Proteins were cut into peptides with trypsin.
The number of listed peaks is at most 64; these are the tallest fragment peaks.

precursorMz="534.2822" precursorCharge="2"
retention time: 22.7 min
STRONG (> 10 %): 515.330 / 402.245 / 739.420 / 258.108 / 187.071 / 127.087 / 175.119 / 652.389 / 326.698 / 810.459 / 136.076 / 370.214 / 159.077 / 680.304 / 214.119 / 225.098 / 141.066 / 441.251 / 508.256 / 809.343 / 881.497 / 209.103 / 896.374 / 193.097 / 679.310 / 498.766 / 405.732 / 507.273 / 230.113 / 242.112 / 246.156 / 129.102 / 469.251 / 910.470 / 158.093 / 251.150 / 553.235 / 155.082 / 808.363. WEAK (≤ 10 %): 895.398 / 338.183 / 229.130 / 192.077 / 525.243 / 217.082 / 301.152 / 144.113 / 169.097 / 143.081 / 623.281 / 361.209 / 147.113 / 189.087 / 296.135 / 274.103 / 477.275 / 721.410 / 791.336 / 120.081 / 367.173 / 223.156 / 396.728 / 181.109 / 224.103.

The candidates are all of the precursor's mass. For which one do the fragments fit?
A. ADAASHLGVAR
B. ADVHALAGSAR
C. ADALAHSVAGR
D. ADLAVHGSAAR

Selected: A, ADAASHLGVAR.

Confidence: high, 99%
Ions assigned: 175.119 [y1+]; 246.156 [y2+]; 402.245 [y4+]; 515.330 [y5+]; 652.389 [y6+]; 326.698 [y6++]; 739.420 [y7+]; 370.214 [y7++]; 810.459 [y8+]; 405.732 [y8++]; 881.497 [y9+]; 441.251 [y9++]; 498.766 [y10++]; 187.071 [b2+]; 258.108 [b3+]; 553.235 [b6+]; 158.093 [y1-NH3+]; 229.130 [y2-NH3+]; 721.410 [y7-H2O+]; 361.209 [y7-H2O++]; 396.728 [y8-H2O++]; 159.077 [a2+]; 230.113 [a3+]; 525.243 [a6+]; 143.081 [internal-AA]; 223.156 [internal-HL-CO]; 225.098 [internal-SH]; 251.150 [internal-HL]; 296.135 [internal-ASH]; 338.183 [internal-SHL]; 367.173 [internal-AASH]